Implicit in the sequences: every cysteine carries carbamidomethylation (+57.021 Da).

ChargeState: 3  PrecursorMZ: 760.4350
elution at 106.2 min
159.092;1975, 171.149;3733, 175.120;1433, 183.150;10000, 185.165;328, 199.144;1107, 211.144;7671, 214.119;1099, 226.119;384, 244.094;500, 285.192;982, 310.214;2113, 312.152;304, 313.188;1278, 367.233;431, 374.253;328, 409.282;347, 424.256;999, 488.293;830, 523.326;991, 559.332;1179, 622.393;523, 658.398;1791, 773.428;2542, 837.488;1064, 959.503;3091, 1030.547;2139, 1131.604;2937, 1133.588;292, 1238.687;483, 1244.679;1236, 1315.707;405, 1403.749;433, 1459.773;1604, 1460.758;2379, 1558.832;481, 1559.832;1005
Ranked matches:
1. VVPIVGGVVGSALTAWDVANAKR, secure
Formula: C103H171N29O29
Monoisotopic mass: 2278.2798 Da
Precursor mass error: +1.5 ppm
Backbone bonds with an ion: 16 of 22
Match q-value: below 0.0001
Precursor neutral mass: 2278.283 Da
Stretches of unproven order: P3-I4, V5-G7, G10-S11, A21-K22
Explained peaks:
183.150  int PI-28
211.144  int PI
171.149  a2
959.503  y8
1131.604  y10
773.428  y7
1030.547  y9
310.214  int VPI
159.092  imm W
658.398  y6
1459.773  y14
175.120  y1
313.188  int VGGV
1244.679  y11
559.332  y5
199.144  b2
214.119  int VGG
424.256  int PIVGG
523.326  int PIVGGV
488.293  y4
622.393  b7
1558.832  y15
367.233  int PIVG
1315.707  y12
409.282  b4
374.253  y3

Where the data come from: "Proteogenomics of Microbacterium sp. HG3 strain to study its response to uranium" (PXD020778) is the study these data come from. The analysed material came from Microbacterium sp. Recorded for this sample: strain: HG3. Enzymatic digestion was performed using trypsin. The experiment used Q Exactive HF as its mass spectrometer.